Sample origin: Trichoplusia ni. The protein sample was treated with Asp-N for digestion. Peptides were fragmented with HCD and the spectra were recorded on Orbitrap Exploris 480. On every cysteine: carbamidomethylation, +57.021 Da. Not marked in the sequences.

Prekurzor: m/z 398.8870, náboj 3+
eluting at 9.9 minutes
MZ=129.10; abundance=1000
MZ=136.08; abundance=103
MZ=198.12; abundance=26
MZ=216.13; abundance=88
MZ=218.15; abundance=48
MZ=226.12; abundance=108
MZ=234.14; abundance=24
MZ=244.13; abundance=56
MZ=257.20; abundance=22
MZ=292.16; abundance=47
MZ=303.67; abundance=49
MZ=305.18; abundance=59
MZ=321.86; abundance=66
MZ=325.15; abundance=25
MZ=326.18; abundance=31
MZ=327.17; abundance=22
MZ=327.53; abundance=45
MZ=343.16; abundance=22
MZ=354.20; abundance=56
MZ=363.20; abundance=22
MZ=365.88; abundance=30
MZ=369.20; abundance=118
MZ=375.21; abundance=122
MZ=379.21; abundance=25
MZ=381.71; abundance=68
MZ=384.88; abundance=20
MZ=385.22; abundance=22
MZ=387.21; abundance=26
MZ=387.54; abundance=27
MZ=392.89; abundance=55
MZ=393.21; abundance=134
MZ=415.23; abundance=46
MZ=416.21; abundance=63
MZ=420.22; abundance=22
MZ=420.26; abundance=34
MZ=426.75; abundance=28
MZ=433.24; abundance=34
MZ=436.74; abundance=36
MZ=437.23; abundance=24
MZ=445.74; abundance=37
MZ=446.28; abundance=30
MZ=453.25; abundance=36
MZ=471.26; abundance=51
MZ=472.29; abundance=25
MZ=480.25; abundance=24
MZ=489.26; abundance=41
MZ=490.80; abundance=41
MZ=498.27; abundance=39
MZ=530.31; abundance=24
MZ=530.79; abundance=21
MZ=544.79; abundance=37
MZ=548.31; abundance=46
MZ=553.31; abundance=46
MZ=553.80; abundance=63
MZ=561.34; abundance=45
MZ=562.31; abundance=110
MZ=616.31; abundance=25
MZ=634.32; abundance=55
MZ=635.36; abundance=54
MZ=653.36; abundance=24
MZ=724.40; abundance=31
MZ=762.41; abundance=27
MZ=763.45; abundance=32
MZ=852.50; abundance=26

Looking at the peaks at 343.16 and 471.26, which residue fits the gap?
The difference is 128.10, which corresponds to lysine (K), residue mass 128.09.

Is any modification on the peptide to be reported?
Yes: acetylation on the N-terminus.

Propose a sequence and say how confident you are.
[Acetyl]-GDKKYKQSKA
Estimated confidence: 99%

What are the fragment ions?
136.08 -> immonium Y; 218.15 -> y2; 305.18 -> y3; 325.15 -> b3-H2O; 327.53 -> y8+++; 343.16 -> b3; 365.88 -> y9+++; 381.71 -> b6++; 392.89 -> precursor-H2O+++; 393.21 -> precursor-NH3+++; 415.23 -> y4-H2O; 416.21 -> y4-NH3; 420.22 -> YKQ internal; 420.26 -> KKY internal; 426.75 -> y7++; 433.24 -> y4; 436.74 -> b7-H2O++; 437.23 -> b7-NH3++; 445.74 -> b7++; 453.25 -> b4-H2O; 471.26 -> b4; 472.29 -> KQSK internal; 480.25 -> b8-H2O++; 489.26 -> b8++; 490.80 -> y8++; 544.79 -> b9-NH3++; 548.31 -> y9++; 553.31 -> b9++; 561.34 -> y5; 616.31 -> b5-H2O; 634.32 -> b5; 724.40 -> y6; 762.41 -> b6; 852.50 -> y7